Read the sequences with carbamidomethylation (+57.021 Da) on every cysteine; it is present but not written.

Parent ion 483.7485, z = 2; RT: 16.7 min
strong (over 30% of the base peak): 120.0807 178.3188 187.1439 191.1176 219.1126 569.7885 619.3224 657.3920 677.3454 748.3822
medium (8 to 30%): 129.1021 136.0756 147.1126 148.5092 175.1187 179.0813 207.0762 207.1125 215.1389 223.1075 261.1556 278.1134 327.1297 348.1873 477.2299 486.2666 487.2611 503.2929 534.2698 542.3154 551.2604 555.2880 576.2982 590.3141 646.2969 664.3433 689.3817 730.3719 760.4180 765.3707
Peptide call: AFATVESGGK
Probability: 0.99
Modifications: none
Molecular formula: C42H67N11O15
Calculated mass: 965.4818 Da
Mass error: +0.7 ppm
Cleavages seen: 7 of 9
Matched peaks: 147.1126 = y1 | 261.1556 = y3 | 348.1873 = y4 | 477.2299 = y5 | 576.2982 = y6 | 677.3454 = y7 | 748.3822 = y8 | 219.1126 = b2 | 129.1021 = y1-H2O | 730.3719 = y8-H2O | 191.1176 = a2 | 120.0807 = imm F

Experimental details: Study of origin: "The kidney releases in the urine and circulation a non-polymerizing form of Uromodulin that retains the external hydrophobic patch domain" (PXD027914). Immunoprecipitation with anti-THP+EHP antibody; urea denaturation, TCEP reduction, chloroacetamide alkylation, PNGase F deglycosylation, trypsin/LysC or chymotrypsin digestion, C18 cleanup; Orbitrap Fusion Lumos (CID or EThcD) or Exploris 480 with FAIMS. Conditions of this sample: organism: Homo sapiens; method: Orbitrap Fusion Lumos, trypsin digest, EThcD. enzyme=trypsin. Fragmentation mode: HCD.